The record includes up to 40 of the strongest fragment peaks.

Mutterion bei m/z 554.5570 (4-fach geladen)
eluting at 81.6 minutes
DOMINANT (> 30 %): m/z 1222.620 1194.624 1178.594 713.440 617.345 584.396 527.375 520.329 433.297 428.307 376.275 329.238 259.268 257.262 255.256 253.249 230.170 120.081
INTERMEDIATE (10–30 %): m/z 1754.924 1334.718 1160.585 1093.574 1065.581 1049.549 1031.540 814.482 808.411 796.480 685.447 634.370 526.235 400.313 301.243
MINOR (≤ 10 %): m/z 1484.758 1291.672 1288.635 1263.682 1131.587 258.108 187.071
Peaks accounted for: [(376.275, "y(1) +K[TMT6plex]"), (433.297, "y(2) +G"), (520.329, "y(3) +S"), (634.370, "y(4) +N"), (1160.585, "y(8)"), (1288.635, "y(9) +Q"), (329.238, "b(1) +[TMT6plex]-V"), (428.307, "b(2) +V"), (527.375, "b(3) +V"), (584.396, "b(4) +G"), (713.440, "b(5) +E"), (814.482, "b(6) +T"), (1222.620, "b(9) +LQE[Cation:Ca]"), (617.345, "y(4)-17"), (1484.758, "y(11)-18"), (796.480, "b(6)-18"), (301.243, "a(1)"), (400.313, "a(2)"), (685.447, "a(5)"), (1194.624, "a(9)"), (187.071, "int GE"), (120.081, "immonium F"), (230.170, "whole tag")]
Ranking:
  [TMT6plex]-VVVGETLQEIVFNSGK[TMT6plex] + a calcium ion in place of two protons (+37.947 Da) (site open) (90%)
Precursor neutral mass: 2214.199 Da

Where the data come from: The sample analysed here came from Lathyrus oleraceus subsp. oleraceus. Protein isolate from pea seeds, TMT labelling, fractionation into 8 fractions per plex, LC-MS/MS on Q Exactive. Protease for the digest: trypsin. Instrument for these spectra: Q Exactive.